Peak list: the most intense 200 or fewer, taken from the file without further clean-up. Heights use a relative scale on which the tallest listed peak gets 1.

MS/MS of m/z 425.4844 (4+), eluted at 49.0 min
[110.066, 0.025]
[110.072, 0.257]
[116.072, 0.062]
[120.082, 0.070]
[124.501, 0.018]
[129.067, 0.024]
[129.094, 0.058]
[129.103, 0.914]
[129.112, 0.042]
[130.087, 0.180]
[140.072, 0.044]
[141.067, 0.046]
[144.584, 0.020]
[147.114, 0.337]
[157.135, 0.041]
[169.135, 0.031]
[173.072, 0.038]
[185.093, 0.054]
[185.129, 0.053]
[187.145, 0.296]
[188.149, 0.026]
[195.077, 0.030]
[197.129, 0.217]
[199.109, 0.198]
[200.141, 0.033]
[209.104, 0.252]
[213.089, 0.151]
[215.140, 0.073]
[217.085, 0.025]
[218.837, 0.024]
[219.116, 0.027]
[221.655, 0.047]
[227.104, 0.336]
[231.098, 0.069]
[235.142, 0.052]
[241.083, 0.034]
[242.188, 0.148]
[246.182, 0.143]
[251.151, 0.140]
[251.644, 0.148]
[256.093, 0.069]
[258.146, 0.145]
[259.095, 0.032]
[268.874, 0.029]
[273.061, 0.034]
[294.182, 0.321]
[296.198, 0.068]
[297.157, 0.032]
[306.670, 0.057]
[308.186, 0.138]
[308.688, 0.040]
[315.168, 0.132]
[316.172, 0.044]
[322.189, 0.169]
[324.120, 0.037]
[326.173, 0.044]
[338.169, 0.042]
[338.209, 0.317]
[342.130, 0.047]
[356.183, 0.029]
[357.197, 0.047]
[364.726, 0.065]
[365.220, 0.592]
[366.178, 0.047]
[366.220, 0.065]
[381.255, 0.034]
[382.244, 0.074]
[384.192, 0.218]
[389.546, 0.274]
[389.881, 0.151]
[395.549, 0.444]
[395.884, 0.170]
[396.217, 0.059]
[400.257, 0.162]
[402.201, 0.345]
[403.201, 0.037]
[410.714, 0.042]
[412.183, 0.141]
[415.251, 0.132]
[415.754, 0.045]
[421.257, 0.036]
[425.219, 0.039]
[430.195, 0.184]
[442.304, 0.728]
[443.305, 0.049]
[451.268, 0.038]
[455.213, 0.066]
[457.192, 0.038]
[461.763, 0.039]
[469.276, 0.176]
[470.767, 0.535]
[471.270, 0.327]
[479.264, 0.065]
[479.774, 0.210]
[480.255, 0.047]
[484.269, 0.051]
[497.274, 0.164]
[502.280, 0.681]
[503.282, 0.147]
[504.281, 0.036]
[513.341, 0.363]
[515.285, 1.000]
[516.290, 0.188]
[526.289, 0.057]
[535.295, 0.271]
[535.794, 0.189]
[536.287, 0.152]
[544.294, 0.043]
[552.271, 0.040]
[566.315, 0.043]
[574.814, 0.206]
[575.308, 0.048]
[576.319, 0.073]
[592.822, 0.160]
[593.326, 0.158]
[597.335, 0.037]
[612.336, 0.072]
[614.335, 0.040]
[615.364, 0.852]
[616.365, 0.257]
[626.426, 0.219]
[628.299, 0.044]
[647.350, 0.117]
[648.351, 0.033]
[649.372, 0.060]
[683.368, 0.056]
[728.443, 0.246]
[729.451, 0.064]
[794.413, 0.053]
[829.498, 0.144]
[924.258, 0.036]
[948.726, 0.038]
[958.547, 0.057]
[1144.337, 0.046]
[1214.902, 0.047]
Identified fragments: 515.285: b5 | 129.103: y1-H2O | 615.364: y5 | 502.280: y4 | 365.220: y3 | 470.767: y8-H2O++ | 395.549: y10+++ | 402.201: internal-KGTD | 147.114: y1 | 227.104: internal-PE | 471.270: y8-H2O++ M+1 | 294.182: y2 | 187.145: internal-TI-CO | 535.295: y9-H2O++ | 616.365: y5 M+1 | 110.072: imm(H) | 209.104: internal-HA | 728.443: y6 | 197.129: internal-TI-H2O | 479.774: y8++ | 199.109: internal-PE-CO | 535.794: y9-H2O++ M+1 | 516.290: b5 M+1 | 130.087: y1-NH3 | 395.884: y10+++ M+1 | 322.189: internal-LHA | 497.274: b5-H2O | 400.257: b4 | 592.822: y10++ | 593.326: y10++ M+1 | 213.089: internal-DP | 251.644: y4++ | 242.188: b2 | 503.282: y4 M+1 | 258.146: b5++ | 829.498: y7 | 251.151: internal-LH | 308.186: y5++ | 415.251: y7++ | 382.244: b4-H2O | 215.140: internal-TI | 612.336: b6 | 120.082: imm(F) | 231.098: internal-ET | 364.726: y6++ | 366.220: y3 M+1 | 729.451: y6 M+1 | 396.217: y10+++ M+2 | 958.547: y8 | 306.670: b6++ | 683.368: internal-PEETIL | 185.093: internal-DP-CO | 484.269: y4-H2O | 342.130: internal-DPE | 415.754: y7++ M+1 | 544.294: y9++ | 308.688: y5++ M+1 | 457.192: internal-PEET | 324.120: internal-DPE-H2O | 403.201: internal-KGTD M+1 | 504.281: y4 M+2 | 241.083: internal-EE-H2O | 259.095: internal-EE | 219.116: internal-AF | 188.149: internal-TI-CO M+1 | 217.085: internal-TD
Matches: {"LKGTDPEETILHAFK": "firm"}
Chemical formula: C77H123N19O24 | Calculated mass: 1697.8988 Da | Mass error: +5.7 ppm | Bond coverage: 12 of 14 | Source protein: Myosin regulatory light chain 10 (MYL10, Q9BUA6) | Precursor neutral mass: 1697.908 Da | Order not shown by the fragments: L1-K2, G3-T4

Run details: Species: Homo sapiens. Digestion: trypsin. Fragment ions were generated by HCD.